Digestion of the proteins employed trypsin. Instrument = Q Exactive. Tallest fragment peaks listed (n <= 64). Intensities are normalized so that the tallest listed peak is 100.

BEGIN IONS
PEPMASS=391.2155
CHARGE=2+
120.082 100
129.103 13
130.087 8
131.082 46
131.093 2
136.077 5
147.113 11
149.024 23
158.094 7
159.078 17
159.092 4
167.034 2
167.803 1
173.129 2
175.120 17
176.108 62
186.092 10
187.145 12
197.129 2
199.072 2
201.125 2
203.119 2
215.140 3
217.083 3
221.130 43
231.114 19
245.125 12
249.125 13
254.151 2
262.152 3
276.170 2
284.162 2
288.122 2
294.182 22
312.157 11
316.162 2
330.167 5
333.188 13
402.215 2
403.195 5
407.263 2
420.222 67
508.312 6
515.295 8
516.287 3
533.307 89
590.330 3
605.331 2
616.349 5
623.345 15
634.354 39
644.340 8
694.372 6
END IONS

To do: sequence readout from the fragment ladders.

Precursor neutral mass is 780.416 Da (m/z 391.2155, charge state 2+).

y ions read from the C-terminal end; the starting point is water plus a proton (19.018):
y1 175.120: +156.102 = R
y2 262.152: +87.032 = S
y3 333.188: +71.036 = A
y4 420.222: +87.034 = S
y5 533.307: +113.085 = L/I
y6 634.354: +101.047 = T
Last y ion to MH+: 147.07 = F

Record: peptide FTLSASR, matched; mass 780.413 Da, calculated. These steps cannot tell L from I.

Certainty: 99%
Ions assigned: imm(F) (120.082); int SA-CO (131.082); y1-NH3 (158.094); int SA (159.078); int LS-CO (173.129); y1 (175.120); int TL-CO (187.145); int TL-H2O (197.129); int LS (201.125); int TL (215.140); a2 (221.130); b2-H2O (231.114); y2-NH3 (245.125); b2 (249.125); y2 (262.152); y3-NH3 (316.162); y3 (333.188); y4-H2O (402.215); y4-NH3 (403.195); y4 (420.222); y5-H2O (515.295); y5 (533.307); y6-H2O (616.349); y6 (634.354)